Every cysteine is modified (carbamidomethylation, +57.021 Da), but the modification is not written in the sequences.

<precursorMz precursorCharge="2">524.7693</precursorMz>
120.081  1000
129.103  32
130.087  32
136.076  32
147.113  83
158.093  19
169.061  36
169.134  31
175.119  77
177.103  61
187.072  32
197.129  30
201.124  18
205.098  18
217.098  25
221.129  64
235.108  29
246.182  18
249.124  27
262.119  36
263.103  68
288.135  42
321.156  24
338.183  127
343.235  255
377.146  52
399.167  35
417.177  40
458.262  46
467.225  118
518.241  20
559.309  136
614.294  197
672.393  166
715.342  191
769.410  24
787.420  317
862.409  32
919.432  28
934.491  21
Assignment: GGFDLTDPVK - firm
Elemental formula: C47H73N11O16
Calculated mass: 1047.5237 Da
Share of listed intensity explained: 67%
Protein match: Centrosomal protein of 192 kDa (CEP192, Q8TEP8)
Location: 382-391
Species: Homo sapiens
Residues whose order the peaks leave open: none
Peak assignments: 120.081: imm. F, 129.103: y1-H2O, 130.087: y1-NH3, 147.113: y1, 169.134: internal PV-CO, 177.103: internal GF-CO, 197.129: internal PV, 205.098: internal GF, 235.108: internal FD-CO, 246.182: y2, 262.119: b3, 263.103: internal FD, 343.235: y3, 377.146: b4, 458.262: y4, 559.309: y5, 672.393: y6, 769.410: y7-H2O, 787.420: y7, 934.491: y8
Another precursor seems to contribute: EGFTFEYR (2+, m/z 524.74): 175.119: y1, 187.072: b2, 338.183: y2, 467.225: y3, 614.294: y4, 715.342: y5, 862.409: y6, 919.432: y7

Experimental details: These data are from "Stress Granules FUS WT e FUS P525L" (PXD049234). Taxon: Homo sapiens. Sample conditions: material: stress granule immunoprecipitate; genotype: FUS wild type; treatment: anti-GFP pull-down (GFP-G3BP1); stress: sodium arsenite 0.5 mM. The protein sample was treated with trypsin for digestion. Note that the data were acquired on Orbitrap Exploris 480 with HCD fragmentation.